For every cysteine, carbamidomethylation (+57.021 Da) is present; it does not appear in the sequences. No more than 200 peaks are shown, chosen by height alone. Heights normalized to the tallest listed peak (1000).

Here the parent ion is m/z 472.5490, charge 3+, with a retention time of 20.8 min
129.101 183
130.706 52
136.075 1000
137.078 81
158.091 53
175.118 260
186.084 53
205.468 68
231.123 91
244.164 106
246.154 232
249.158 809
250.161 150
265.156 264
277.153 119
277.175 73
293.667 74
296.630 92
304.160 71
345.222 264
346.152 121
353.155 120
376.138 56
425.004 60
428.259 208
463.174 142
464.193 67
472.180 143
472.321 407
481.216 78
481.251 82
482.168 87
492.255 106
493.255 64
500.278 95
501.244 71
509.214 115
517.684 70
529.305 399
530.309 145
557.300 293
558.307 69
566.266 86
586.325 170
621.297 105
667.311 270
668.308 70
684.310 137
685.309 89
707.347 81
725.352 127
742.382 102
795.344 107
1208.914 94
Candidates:
1) KGCYTGQEM[+15.9949]VAR (confident)
Bond coverage: 7 of 11
Fragment annotation: 175.118 (y1) | 246.154 (y2) | 345.222 (y3) | 492.255 (y4) | 621.297 (y5) | 346.152 (b3) | 509.214 (b4) | 795.344 (b7) | 158.091 (y1-NH3) | 428.259 (y4-CH4SO) | 557.300 (y5-CH4SO) | 742.382 (y7-CH4SO) | 296.630 (b5-H2O++) | 481.216 (a4) | 482.168 (int. GCYT) | 136.075 (Y immonium) | 137.078 (Y immonium isotope) | 493.255 (y4 isotope) | 558.307 (y5-CH4SO isotope)

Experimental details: Peptides were produced with trypsin as the protease. Instrument = Orbitrap Fusion Lumos; fragmentation = HCD.